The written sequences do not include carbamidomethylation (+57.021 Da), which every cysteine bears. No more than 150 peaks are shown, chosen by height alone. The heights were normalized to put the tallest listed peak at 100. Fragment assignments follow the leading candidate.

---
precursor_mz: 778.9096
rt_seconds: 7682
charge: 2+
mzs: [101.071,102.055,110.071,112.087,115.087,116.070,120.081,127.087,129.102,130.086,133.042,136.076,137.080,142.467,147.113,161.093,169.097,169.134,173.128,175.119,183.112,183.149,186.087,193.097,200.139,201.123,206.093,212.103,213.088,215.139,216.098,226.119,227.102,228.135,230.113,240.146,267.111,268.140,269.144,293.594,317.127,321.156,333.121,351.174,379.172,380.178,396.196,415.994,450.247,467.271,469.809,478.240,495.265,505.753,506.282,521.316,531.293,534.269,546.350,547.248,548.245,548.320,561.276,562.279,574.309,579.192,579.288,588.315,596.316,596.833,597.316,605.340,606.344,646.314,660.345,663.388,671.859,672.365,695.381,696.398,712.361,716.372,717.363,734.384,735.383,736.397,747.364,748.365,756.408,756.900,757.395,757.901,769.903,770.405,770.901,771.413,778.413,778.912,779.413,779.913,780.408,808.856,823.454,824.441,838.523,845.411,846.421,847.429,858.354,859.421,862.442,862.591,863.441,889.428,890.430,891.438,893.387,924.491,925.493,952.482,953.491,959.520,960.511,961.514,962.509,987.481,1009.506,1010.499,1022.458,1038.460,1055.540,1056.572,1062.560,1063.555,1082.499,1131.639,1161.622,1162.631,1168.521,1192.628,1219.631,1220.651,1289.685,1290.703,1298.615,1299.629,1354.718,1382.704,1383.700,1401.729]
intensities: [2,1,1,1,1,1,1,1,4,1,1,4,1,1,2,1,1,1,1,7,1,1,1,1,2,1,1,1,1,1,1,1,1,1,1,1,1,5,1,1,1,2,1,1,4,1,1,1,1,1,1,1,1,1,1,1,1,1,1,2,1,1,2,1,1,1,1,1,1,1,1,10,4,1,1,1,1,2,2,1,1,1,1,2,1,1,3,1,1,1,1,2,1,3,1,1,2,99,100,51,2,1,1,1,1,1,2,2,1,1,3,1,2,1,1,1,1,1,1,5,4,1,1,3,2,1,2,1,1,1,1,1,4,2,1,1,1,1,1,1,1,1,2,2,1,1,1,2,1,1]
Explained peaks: 175.12: y1, 548.32: y4, 605.34: y5, 734.38: y6, 862.44: y7, 961.51: y8, 1062.56: y9, 1161.62: y10, 1289.69: y11, 268.14: b2, 396.20: b3, 495.27: b4, 596.32: b5, 695.38: b6, 823.45: b7, 952.48: b8, 1009.51: b9, 1219.63: b11, 1382.70: b12, 321.16: y2-NH3, 531.29: y4-NH3, 588.32: y5-NH3, 716.37: y6-H2O, 717.36: y6-NH3, 845.41: y7-NH3, 379.17: b3-NH3, 478.24: b4-NH3, 579.29: b5-NH3, 240.15: a2, 467.27: a4, 924.49: a8, 1354.72: a12, 769.90: p-H2O^2+, 770.41: p-NH3^2+, 778.91: p^2+, 173.13: VT-CO internal, 183.11: VT-H2O internal, 200.14: QV-CO internal, 201.12: VT internal, 228.14: QV internal, 101.07: imm. Q, 102.06: imm. E, 112.09: imm. R-NH3, 136.08: imm. Y, 137.08: imm. Y iso1, 269.14: b2 iso1, 380.18: b3-NH3 iso1, 597.32: b5 iso1, 606.34: y5 iso1, 735.38: y6 iso1, 770.90: p-NH3^2+ iso1, 779.41: p^2+ iso1, 779.91: p^2+ iso2, 780.41: p^2+ iso3, 863.44: y7 iso1, 925.49: a8 iso1, 953.49: b8 iso1, 1063.56: y9 iso1, 1162.63: y10 iso1, 1383.70: b12 iso1
Hits:
#1 [Gln->pyro-Glu]-QRQVTVQEGPLYR	99%
PTMs: cyclisation to pyroglutamate on the N-terminus | Elemental formula: C68H109N21O21 | Monoisotopic mass: 1555.8107 Da | Precursor error: -3.9 ppm | Intensity explained: 84% | Bond coverage: 10 of 12 | Source protein: Immunoglobulin superfamily member 3 (IGSF3, O75054) | Location: 20-32 | Protein's organism: Homo sapiens | Neutral mass: 1555.805 Da | Order taken from the database: Q1-R2, P10-L11

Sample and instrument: The origin of the sample is Homo sapiens. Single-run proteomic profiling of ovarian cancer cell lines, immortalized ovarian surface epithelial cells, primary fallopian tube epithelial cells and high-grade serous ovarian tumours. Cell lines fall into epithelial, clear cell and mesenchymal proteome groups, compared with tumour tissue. Sample details: material: cell line; strain: PEO1. Fragmentation method: HCD.